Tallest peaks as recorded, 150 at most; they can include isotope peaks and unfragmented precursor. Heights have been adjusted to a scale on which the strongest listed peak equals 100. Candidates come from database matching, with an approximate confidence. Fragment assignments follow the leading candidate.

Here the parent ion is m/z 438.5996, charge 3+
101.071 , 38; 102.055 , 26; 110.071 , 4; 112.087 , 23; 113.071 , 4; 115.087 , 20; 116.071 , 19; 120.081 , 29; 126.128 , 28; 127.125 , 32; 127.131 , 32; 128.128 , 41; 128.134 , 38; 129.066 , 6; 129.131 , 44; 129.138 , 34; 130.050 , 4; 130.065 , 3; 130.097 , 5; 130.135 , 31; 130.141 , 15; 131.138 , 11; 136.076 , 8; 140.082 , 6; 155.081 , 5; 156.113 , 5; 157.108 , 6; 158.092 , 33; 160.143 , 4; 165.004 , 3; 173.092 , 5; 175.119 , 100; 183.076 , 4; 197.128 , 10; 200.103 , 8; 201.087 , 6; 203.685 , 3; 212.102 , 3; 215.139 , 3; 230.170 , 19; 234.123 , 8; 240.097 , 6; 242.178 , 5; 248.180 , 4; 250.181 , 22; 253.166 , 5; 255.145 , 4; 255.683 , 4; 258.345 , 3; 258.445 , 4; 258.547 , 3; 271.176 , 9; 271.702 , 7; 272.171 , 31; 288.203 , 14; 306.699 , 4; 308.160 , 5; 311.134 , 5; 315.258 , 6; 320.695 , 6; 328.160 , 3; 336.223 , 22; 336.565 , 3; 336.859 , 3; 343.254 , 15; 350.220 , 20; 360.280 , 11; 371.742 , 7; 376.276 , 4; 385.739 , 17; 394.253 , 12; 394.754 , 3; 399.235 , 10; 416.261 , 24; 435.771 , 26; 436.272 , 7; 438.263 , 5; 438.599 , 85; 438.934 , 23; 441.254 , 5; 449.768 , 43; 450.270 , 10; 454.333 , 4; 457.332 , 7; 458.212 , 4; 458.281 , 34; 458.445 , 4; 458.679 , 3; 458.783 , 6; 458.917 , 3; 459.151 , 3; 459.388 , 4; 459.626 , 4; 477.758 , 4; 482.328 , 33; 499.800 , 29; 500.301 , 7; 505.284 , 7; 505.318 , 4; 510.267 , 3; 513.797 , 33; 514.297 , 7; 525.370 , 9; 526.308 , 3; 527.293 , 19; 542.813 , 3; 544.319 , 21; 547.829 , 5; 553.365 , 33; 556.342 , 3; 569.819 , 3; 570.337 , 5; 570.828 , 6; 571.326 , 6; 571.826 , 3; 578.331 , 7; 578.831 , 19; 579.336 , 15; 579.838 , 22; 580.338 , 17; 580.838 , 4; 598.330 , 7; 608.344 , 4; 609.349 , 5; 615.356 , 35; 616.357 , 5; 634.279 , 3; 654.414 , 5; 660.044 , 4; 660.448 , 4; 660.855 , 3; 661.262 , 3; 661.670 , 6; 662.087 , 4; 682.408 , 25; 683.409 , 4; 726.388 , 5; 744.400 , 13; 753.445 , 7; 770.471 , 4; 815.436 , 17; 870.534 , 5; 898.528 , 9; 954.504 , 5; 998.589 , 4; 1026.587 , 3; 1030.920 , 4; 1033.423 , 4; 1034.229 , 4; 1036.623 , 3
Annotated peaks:
175.119	y1
288.203	y2
416.261	y3
544.319	y4
615.356	y5
744.400	y6
815.436	y7
343.254	b1
250.181	b2^2
350.220	b4^2
770.471	b5
385.739	b5^2
898.528	b6
449.768	b6^2
1026.587	b7
513.797	b7^2
570.337	b8^2
157.108	y1-H2O
158.092	y1-NH3
271.176	y2-NH3
399.235	y3-NH3
526.308	y4-H2O
527.293	y4-NH3
598.330	y5-NH3
726.388	y6-H2O
954.504	y8-NH3
477.758	y8-NH3^2
482.328	b2-NH3
553.365	b3-NH3
682.408	b4-NH3
753.445	b5-NH3
441.254	b6-NH3^2
505.284	b7-NH3^2
315.258	a1
870.534	a6
998.589	a7
438.599	p^3
173.092	int AE-CO
183.076	int AE-H2O
200.103	int AQ
201.087	int AE
328.160	int AQQ
101.071	imm Q
102.055	imm E
112.087	imm R-NH3
230.170	tag ion
126.128	reporter ion
127.125	reporter ion
127.131	reporter ion
128.128	reporter ion
128.134	reporter ion
129.131	reporter ion
129.138	reporter ion
130.135	reporter ion
130.141	reporter ion
131.138	reporter ion
438.934	p^3 13C
450.270	b6^2 13C
514.297	b7^2 13C
616.357	y5 13C
683.409	b4-NH3 13C
Sequences that fit:
  (+229.16)-LRAEAQQLR - confident, 99%
Mass error: -0.6 ppm
Intensity explained: 65%
Protein match: Hsp90 co-chaperone Cdc37 (Cdc37, Q61081)
Organism: Mus musculus
Measured neutral mass: 1312.777 Da

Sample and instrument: Species of origin: Mus musculus. The sample: material: primary lung fibroblasts; tmt channels: control, hypoosmotic, hyperosmotic, low temperature, high temperature (duplicates) mixed in one run. Cleavage enzyme: trypsin. Fragmentation was carried out by HCD, with Q Exactive as the instrument.